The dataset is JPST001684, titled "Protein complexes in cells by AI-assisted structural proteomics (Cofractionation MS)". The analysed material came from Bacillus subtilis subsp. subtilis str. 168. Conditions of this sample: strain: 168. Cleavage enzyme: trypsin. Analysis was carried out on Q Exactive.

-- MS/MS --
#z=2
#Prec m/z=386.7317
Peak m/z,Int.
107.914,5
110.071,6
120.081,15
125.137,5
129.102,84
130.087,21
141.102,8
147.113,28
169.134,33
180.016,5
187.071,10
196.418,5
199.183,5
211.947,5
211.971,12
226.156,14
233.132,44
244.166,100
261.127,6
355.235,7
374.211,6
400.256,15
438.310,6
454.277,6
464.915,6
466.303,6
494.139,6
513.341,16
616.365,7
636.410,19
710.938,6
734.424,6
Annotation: 147.113 -> y(1), 244.166 -> y(2), 400.256 -> b(4), 129.102 -> y(1)-H2O, 130.087 -> y(1)-NH3, 226.156 -> y(2)-H2O
Possible identities:
1. KALSEPK | fairly confident
PTMs: none
Theoretical neutral mass: 771.4491 Da
Taxon: Bacillus subtilis
Order taken from the database: K1-S4